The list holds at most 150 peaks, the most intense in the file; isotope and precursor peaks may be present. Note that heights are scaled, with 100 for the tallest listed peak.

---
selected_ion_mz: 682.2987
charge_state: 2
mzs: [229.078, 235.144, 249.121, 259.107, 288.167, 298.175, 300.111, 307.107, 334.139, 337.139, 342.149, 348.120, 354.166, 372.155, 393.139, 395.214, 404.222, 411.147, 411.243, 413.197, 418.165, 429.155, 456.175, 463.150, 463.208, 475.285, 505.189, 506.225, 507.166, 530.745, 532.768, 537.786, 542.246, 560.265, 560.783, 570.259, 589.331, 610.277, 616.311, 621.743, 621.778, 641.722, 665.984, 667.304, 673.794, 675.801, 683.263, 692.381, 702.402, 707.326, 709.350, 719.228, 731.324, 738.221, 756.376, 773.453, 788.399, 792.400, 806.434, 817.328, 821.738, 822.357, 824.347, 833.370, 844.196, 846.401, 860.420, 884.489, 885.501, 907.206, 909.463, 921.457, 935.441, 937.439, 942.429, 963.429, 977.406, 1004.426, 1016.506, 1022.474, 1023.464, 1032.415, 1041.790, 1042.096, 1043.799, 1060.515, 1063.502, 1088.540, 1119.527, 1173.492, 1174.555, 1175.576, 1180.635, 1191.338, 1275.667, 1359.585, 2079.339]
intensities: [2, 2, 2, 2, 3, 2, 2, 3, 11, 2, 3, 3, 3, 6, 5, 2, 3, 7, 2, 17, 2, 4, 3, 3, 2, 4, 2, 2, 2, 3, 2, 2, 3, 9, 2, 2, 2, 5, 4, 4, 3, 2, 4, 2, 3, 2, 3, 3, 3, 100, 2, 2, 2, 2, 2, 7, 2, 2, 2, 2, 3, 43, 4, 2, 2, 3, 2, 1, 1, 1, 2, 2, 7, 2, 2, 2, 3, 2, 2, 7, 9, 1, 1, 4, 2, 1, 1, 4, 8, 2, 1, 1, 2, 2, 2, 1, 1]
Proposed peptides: {"EDPSIDPFQC[Carbamidomethyl]R": 0.99}
Mods: carbamidomethylation on C10
Monoisotopic mass: 1362.5874 Da
Cleavages seen: 7 of 10
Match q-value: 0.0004
Species: Mus musculus
Measured neutral mass: 1362.583 Da
Cleavage: one end was not made by the enzyme
Fragment assignments: y3 (463.208), y4 (610.277), y5 (707.326), y5++ (354.166), y6 (822.357), y7 (935.441), y8 (1022.474), y9 (1119.527), y9++ (560.265), b5 (542.246), b4-H2O (411.147), precursor-NH3++ (673.794), int. PSI (298.175)

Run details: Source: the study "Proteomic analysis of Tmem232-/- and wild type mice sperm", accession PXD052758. Biological source: Mus musculus. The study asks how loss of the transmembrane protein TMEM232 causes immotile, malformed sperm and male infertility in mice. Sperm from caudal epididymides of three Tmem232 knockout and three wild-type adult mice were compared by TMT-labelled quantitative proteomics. Experimental condition: material: sperm from caudal epididymis; time: 8 weeks old; multiplexed genotypes: Tmem232 knockout and wild type. Cleavage enzyme: trypsin. Which instrument? timsTOF Pro. Where isotope peaks gave a fragment's charge, it was converted to its singly charged m/z.